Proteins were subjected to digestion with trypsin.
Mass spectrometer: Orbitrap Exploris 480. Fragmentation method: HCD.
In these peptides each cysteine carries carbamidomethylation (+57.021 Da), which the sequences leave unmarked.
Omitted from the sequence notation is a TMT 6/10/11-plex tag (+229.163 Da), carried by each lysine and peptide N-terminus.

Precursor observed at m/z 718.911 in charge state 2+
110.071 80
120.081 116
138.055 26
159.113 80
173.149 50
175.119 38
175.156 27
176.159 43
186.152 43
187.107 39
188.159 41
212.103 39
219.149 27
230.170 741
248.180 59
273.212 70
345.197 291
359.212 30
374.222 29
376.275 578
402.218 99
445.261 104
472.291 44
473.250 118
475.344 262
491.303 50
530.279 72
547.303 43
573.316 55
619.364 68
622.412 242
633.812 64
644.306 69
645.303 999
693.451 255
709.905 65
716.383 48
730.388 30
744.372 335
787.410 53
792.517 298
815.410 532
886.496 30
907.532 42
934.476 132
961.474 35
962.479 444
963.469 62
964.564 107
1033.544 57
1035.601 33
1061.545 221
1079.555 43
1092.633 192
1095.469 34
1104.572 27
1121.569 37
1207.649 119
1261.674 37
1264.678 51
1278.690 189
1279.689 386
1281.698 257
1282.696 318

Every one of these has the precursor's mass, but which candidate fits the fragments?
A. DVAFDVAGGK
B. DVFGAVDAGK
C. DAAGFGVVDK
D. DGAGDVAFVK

Candidate D. Matched b and y ions stand at 4 for A, 5 for B, 5 for C and 17 for D.

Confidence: secure
Peak assignments:
ion	m/z
b5	645.303
tag ion	230.170
y1	376.275
b7	815.410
b8	962.479
b6	744.372
y5	792.517
b1	345.197
y2	475.344
y4	693.451
y3	622.412
b9	1061.545
y9	1092.633
a8	934.476
b3	473.250
imm. F	120.081
y7	964.564
a3	445.261
b2	402.218
b4	530.279
prec-H2O++	709.905
a9	1033.544
a7	787.410
y8	1035.601
a2	374.222